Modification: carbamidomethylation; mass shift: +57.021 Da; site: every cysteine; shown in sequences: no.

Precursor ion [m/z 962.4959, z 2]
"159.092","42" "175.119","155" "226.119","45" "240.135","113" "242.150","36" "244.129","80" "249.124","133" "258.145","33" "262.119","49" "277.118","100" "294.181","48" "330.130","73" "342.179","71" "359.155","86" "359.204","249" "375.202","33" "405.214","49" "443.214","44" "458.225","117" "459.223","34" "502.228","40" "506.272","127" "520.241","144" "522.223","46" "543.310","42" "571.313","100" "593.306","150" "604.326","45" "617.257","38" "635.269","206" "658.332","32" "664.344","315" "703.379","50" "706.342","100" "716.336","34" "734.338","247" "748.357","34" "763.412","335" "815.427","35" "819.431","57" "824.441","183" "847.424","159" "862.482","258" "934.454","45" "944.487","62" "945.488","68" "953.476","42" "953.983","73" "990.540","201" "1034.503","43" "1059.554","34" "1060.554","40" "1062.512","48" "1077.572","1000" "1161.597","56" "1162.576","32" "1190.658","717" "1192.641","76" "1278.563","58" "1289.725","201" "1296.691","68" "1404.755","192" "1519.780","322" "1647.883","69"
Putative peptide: FEKDDVISQVVASFPSR (99%)
Modified residues: none
Calculated monoisotopic mass: 1922.9738 Da
Error: +1.8 ppm
Backbone bonds with an ion: 14 of 16
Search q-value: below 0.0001
Protein: NAD-dependent epimerase/dehydratase domain-containing protein (101738995, A0A8R1WKB9)
Position in protein: 270-286
Precursor neutral mass: 1922.977 Da
Order not shown by the fragments: F1-E2, P15-S16
Matched peaks:
y(1) 175.119
EK-H2O internal 240.135
KD internal 244.129
a(2) 249.124
EK internal 258.145
b(2) 277.118
DDV internal 330.130
y(3)-NH3 342.179
KDD internal 359.155
y(3) 359.204
b(3) 405.214
DDVI internal 443.214
KDDV internal 458.225
b(8)-NH3²⁺ 459.223
b(4)-H2O 502.228
y(4) 506.272
b(4) 520.241
y(5) 593.306
b(5)-H2O 617.257
b(5) 635.269
y(6) 664.344
a(6) 706.342
b(6) 734.338
y(7) 763.412
a(7) 819.431
y(15)²⁺ 824.441
b(7) 847.424
y(8) 862.482
b(8) 934.454
prec-NH3²⁺ 953.983
y(9) 990.540
y(10)-H2O 1059.554
y(10)-NH3 1060.554
b(9) 1062.512
y(10) 1077.572
y(11) 1190.658
y(12) 1289.725
y(13) 1404.755
y(14) 1519.780
y(15) 1647.883

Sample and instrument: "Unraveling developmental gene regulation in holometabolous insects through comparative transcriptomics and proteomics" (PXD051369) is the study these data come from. Sample from Bombyx mori. Sample details: material: whole animal; time: pupa, day 3 post-pupation; stage: pupa. enzyme=trypsin. Fragmentation by HCD; spectra measured on Orbitrap Exploris 480.